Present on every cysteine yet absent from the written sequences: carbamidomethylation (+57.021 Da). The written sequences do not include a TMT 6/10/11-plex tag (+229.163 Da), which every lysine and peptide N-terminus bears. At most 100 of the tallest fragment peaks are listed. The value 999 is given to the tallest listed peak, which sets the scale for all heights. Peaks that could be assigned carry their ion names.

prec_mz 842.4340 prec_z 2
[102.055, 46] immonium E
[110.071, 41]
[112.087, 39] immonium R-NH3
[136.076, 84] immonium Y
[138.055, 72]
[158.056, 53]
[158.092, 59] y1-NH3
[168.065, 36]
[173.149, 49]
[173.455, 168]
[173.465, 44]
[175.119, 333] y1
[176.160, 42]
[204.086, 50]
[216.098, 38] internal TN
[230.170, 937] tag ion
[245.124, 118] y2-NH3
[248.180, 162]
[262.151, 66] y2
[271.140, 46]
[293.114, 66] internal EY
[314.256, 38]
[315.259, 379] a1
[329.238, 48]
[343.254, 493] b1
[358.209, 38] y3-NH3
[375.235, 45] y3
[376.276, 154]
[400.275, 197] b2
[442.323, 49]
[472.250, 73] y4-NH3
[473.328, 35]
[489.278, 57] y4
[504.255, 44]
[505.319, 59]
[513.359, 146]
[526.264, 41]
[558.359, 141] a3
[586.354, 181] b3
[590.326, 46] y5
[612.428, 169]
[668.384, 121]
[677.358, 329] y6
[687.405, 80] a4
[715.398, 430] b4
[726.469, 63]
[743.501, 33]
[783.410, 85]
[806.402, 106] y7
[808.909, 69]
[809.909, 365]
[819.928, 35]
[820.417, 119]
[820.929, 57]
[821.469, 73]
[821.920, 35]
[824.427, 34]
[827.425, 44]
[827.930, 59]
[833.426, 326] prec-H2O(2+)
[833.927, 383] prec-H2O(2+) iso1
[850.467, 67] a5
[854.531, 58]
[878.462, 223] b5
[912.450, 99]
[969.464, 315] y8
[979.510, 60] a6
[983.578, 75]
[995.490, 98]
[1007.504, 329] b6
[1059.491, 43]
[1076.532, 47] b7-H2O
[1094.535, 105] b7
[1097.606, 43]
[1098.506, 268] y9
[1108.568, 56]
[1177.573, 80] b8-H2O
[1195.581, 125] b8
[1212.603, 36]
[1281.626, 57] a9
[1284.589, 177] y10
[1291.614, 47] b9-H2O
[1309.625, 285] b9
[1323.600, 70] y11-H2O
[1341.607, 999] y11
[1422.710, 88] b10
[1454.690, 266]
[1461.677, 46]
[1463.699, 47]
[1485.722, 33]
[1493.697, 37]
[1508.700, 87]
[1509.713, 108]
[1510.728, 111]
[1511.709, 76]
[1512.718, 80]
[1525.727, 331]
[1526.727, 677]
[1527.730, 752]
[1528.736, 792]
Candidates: {"IGWEYESTNISR": 0.99}
PTMs: only the fixed ones
Chemical formula: C72[13C]4H115N18[15N]O24
Calculated mass: 1682.8467 Da
Intensity explained: 56%
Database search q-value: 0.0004
Protein's organism: Homo sapiens
Observed mass: 1682.853 Da
Stretches of unproven order: none

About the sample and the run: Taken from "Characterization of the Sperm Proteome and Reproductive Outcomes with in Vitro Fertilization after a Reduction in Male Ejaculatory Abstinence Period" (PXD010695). The biological material was derived from Homo sapiens. Sample conditions: material: sperm from semen; clinical group: normal. For digestion, trypsin was used. Mass spectrometer: Orbitrap Fusion. Fragmentation method: HCD.